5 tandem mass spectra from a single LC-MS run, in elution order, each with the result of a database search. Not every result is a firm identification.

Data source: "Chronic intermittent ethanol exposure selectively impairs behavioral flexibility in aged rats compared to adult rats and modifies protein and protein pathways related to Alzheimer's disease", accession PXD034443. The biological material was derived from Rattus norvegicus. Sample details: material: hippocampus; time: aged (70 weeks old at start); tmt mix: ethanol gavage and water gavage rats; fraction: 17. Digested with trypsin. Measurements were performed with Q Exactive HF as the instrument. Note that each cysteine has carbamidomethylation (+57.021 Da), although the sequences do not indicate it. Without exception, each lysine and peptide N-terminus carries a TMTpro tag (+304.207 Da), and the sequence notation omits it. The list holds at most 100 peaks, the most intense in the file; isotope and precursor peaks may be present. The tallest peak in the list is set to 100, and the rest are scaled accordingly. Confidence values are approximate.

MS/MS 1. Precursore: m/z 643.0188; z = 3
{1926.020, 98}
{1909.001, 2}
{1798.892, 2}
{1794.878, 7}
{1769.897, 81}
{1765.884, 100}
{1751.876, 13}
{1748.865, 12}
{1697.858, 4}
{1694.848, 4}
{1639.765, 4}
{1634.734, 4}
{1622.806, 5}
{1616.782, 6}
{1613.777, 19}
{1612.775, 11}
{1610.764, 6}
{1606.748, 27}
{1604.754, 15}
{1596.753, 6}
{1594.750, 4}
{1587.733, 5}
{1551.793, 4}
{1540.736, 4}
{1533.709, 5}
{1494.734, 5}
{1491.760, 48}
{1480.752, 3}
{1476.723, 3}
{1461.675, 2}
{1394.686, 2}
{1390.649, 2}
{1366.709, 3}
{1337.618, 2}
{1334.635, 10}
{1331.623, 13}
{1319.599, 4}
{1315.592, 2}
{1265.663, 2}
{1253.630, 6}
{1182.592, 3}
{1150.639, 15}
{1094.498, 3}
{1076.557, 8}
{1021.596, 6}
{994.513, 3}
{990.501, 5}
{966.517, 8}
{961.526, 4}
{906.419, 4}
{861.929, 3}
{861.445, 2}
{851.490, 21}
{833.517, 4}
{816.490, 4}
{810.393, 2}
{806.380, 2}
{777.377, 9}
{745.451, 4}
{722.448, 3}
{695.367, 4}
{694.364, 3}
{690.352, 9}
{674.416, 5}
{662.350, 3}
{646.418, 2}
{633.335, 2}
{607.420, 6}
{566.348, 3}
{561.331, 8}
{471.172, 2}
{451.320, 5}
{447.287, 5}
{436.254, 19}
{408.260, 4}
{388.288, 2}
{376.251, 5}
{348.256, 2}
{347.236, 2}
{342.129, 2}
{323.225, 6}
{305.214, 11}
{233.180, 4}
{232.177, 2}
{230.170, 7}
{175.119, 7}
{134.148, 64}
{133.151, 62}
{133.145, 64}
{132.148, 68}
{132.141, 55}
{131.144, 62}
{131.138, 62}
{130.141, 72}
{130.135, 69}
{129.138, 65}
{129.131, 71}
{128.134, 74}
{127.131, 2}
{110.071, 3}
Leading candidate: AANIATDDERDK
Reliability: 0.90
Alternative assignments: nothing close
Precursor error: +2.2 ppm; Intensity explained: 57%; From protein: Sodium/potassium-transporting ATPase subunit beta-2 (Atp1b2, P13638); Location: 265-276; Precursor neutral mass: 1926.035 Da; Cleavage: one end was not made by the enzyme; Residues the ladder does not order: T6-D7
Peak assignments: tag reporter at 128.134, tag reporter at 130.141, tag reporter at 129.131, tag reporter at 130.135, tag reporter at 132.148, tag reporter at 129.138, tag reporter at 134.148, tag reporter at 133.145, tag reporter at 131.144, tag reporter at 133.151, tag reporter at 131.138, tag reporter at 132.141, y4 at 851.490, cleaved tag at 305.214, b8 at 1076.557, y5 at 966.517, b3 at 561.331, y8 at 1253.630, b2 at 447.287, b4 at 674.416, b1 at 376.251, y1 at 451.320, b7 at 961.526, b5 at 745.451, y11 at 1551.793, y7 at 1182.592, y2 at 566.348, y9 at 1366.709, y3 at 722.448, y10 at 1480.752, b11 at 1476.723, a1 at 348.256, tag reporter at 127.131, a4 at 646.418

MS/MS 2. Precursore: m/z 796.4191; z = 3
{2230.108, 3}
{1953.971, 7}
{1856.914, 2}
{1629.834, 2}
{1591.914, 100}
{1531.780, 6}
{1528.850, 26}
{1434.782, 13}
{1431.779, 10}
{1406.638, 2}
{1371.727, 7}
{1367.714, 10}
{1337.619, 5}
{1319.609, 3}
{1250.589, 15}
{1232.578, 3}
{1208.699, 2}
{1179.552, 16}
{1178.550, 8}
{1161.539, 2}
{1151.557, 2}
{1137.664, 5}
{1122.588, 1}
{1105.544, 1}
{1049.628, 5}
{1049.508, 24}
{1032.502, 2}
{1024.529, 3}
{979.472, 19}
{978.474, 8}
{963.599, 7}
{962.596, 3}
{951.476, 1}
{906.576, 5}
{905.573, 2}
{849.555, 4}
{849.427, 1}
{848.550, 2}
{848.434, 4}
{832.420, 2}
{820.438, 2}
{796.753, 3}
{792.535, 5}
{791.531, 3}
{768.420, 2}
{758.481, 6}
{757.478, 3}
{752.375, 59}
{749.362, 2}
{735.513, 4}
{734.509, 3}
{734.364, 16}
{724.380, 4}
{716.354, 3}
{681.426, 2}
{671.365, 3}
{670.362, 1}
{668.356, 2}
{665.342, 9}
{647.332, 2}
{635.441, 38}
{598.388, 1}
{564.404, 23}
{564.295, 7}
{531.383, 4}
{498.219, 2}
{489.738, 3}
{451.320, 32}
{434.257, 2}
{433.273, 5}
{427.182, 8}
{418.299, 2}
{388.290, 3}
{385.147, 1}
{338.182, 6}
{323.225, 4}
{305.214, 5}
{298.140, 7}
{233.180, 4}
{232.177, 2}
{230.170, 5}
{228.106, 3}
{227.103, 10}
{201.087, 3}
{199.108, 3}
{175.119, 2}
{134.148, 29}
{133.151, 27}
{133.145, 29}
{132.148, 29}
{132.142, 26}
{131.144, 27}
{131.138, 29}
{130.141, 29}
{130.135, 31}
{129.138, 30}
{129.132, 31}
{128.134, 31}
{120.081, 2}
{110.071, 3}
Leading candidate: GSDTSPEAEASSGGGGVALK selected as M+2
Reliability: 0.99
Alternative assignments: nothing close
Intensity explained: 67%; From protein: Large neutral amino acids transporter small subunit 2 (Slc7a8, Q9WVR6); Location: 19-38; Precursor neutral mass: 2386.235 Da (M+2 peak); Residues the ladder does not order: G1-D3, A10-S11
Peak assignments: b5 at 752.375, y3 at 635.441, y1 at 451.320, tag reporter at 128.134, tag reporter at 130.135, tag reporter at 129.132, tag reporter at 129.138, tag reporter at 134.148, tag reporter at 130.141, tag reporter at 133.145, tag reporter at 131.138, tag reporter at 132.148, tag reporter at 131.144, tag reporter at 133.151, tag reporter at 132.142, b8 at 1049.508, y2 at 564.404, b7 iso1 at 979.472, b5-H2O at 734.364, b9 iso1 at 1179.552, b4 at 665.342, b9 at 1178.550, PEAE internal at 427.182, b7 at 978.474, b3 at 564.295, y8 iso1 at 963.599, PEA internal at 298.140, y9 at 1049.628, cleaved tag at 305.214, y7 iso1 at 906.576, y5 iso1 at 792.535, y6 iso1 at 849.555, a5 at 724.380, y4 iso1 at 735.513, y8 at 962.596, y5 at 791.531, y4 at 734.509, y6 at 848.550, y7 at 905.573, PEAEA internal at 498.219, b4-H2O at 647.332, b6 at 849.427

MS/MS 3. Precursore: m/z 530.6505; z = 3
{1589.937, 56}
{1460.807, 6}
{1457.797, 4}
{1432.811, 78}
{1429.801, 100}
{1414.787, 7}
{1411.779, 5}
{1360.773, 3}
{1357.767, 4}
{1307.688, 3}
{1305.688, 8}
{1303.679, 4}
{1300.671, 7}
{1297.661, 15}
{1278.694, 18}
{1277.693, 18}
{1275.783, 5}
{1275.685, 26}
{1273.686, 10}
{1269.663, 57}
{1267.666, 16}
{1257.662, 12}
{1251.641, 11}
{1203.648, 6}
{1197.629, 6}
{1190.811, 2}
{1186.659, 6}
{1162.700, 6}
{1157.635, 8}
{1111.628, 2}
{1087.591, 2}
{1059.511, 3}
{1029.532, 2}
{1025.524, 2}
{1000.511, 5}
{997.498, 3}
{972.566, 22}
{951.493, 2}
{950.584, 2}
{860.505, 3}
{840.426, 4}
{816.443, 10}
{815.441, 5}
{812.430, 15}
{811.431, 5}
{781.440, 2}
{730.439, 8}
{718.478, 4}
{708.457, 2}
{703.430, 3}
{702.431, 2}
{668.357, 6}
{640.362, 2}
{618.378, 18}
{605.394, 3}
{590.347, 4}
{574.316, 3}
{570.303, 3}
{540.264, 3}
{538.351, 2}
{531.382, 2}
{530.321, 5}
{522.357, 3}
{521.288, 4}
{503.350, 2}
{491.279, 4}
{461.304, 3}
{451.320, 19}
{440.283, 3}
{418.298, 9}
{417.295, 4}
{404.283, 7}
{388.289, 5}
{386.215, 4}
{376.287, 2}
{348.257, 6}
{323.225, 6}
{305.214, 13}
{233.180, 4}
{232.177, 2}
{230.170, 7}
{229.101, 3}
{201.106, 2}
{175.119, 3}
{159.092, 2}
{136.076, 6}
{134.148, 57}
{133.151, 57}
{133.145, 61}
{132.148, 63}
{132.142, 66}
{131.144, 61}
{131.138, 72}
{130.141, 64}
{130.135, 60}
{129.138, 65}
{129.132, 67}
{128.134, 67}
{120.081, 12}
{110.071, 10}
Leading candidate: VVDLEGSLK with a sodium ion in place of a proton (+21.982 Da) (unlocalised)
Reliability: 0.40
Alternative assignments: nothing close
Precursor neutral mass: 1588.930 Da
Peak assignments: tag reporter at 131.138, tag reporter at 129.132, tag reporter at 128.134, tag reporter at 132.142, tag reporter at 129.138, tag reporter at 130.141, tag reporter at 132.148, tag reporter at 131.144, tag reporter at 133.145, tag reporter at 130.135, tag reporter at 134.148, tag reporter at 133.151, parent at 1589.937, y6 at 972.566, y1 at 451.320, b3 at 618.378, cleaved tag at 305.214, b1 at 404.283, y8 at 1186.659, a1 at 376.287, y7 at 1087.591, y4 at 708.457, b2 at 503.350

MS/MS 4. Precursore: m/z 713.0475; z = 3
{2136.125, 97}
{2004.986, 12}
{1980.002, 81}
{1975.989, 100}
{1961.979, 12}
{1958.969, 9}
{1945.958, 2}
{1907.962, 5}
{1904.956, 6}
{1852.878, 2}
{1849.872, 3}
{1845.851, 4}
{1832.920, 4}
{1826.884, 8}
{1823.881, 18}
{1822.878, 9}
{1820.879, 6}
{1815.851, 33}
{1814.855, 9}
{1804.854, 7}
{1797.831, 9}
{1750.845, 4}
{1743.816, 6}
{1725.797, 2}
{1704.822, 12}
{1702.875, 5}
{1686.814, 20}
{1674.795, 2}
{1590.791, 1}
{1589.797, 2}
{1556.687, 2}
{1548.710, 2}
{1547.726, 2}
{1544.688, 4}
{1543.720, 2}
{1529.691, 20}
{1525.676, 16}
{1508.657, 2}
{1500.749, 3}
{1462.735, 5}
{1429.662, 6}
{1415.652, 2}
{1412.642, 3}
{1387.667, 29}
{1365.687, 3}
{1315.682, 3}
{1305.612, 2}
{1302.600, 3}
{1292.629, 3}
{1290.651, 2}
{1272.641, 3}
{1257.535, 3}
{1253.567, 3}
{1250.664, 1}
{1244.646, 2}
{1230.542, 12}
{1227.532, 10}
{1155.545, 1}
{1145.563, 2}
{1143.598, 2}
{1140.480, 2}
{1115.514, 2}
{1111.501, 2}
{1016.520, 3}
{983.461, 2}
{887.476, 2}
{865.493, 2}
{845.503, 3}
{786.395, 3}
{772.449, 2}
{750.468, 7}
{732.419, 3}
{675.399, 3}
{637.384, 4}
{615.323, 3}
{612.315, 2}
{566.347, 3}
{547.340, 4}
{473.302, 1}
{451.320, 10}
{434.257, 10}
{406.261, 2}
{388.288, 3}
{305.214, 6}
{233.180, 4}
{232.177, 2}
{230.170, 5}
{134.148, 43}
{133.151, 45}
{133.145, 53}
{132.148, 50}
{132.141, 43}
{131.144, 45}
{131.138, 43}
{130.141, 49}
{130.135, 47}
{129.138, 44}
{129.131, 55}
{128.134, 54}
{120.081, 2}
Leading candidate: EIQGLFEEDIADK plus a sodium ion in place of a proton (+21.982 Da), site not determined
Reliability: 0.90
Alternative assignments: nothing close
From protein: Microtubule-associated protein 2 (Map2, P15146); Location: 532-544; Precursor neutral mass: 2136.121 Da
Peak assignments: tag reporter at 129.131, tag reporter at 128.134, tag reporter at 133.145, tag reporter at 132.148, tag reporter at 130.141, tag reporter at 130.135, tag reporter at 131.144, tag reporter at 133.151, tag reporter at 129.138, tag reporter at 131.138, tag reporter at 132.141, tag reporter at 134.148, b9 at 1387.667, b12 at 1686.814, b1 at 434.257, y1 at 451.320, y4 at 750.468, cleaved tag at 305.214, y10 at 1462.735, y3 at 637.384, b2 at 547.340, y6 at 1016.520, b4 at 732.419, y2 at 566.347, b8 at 1272.641, b3 at 675.399, b10 at 1500.749, b5 at 845.503, y8 at 1292.629, F immonium at 120.081, a8 at 1244.646, a1 at 406.261, y7 at 1145.563, y5 at 865.493

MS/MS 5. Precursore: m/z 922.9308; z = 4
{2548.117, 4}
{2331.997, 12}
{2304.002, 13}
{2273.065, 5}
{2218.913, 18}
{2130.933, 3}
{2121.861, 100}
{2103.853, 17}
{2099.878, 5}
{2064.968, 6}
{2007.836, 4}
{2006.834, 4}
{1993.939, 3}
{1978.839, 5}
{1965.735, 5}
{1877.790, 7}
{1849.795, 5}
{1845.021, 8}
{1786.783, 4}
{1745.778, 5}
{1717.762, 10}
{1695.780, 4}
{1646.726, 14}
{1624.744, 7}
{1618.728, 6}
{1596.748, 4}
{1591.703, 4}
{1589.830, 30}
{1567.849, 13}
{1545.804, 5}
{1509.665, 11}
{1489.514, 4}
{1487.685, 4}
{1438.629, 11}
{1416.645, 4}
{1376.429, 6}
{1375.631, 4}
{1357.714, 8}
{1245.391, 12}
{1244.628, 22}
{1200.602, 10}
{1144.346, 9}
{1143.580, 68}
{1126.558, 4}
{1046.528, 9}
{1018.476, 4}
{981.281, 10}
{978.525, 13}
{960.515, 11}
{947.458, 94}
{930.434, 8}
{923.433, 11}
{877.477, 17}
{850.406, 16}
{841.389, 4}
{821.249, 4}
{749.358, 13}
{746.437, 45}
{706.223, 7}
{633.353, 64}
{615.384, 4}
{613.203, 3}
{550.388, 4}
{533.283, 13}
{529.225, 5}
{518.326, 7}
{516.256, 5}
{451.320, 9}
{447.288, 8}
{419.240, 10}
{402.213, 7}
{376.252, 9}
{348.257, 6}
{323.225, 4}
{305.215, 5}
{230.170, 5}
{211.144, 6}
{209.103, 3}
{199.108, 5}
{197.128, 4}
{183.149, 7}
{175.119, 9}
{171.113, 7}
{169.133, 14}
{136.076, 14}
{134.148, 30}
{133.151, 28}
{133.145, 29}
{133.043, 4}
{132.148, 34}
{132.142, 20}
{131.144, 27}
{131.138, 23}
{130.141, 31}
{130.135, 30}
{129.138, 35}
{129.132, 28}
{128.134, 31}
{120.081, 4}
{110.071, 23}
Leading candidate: AAADLMTYCDAHACEDPLITPVPTSENPFR with a sodium ion in place of a proton (+21.982 Da) (unlocalised)
Reliability: 0.90
Alternative assignments: nothing close
Precursor neutral mass: 3687.694 Da
Peak assignments: b16 at 2121.861, y8 at 947.458, y10 at 1143.580, b4 at 633.353, b5 at 746.437, tag reporter at 129.138, tag reporter at 132.148, tag reporter at 128.134, tag reporter at 130.141, tag reporter at 130.135, tag reporter at 134.148, tag reporter at 133.145, tag reporter at 129.132, tag reporter at 133.151, tag reporter at 131.144, H immonium at 110.071, tag reporter at 131.138, y11 at 1244.628, tag reporter at 132.142, b17 at 2218.913, b6 at 877.477, b16-H2O at 2103.853, y7 at 850.406, Y immonium at 136.076, PV-CO internal at 169.133, y6 at 749.358, y14 at 1567.849, y4 at 533.283, b7 at 978.525, a18 at 2304.002, b18 at 2331.997, b7-H2O at 960.515, y3 at 419.240, y1 at 175.119, b1 at 376.252, y9 at 1046.528, b2 at 447.288, y12 at 1357.714, y8-NH3 at 930.434, b3 at 518.326, y3-NH3 at 402.213, PL-CO internal at 183.149, TP-CO internal at 171.113, b12 at 1624.744, a1 at 348.257, y18 at 2064.968, PL internal at 211.144, TP internal at 199.108, y4-NH3 at 516.256, a15 at 1978.839, y20 at 2273.065, PTSEN internal at 529.225, cleaved tag at 305.215, b15 iso1 at 2007.836, b10 at 1416.645, a12 at 1596.748, F immonium at 120.081, y10-NH3 at 1126.558, y22 at 2548.117, b13 at 1695.780, C(cam) immonium at 133.043, b15 at 2006.834, b11 at 1487.685, PV internal at 197.128, AH internal at 209.103, y17 at 1993.939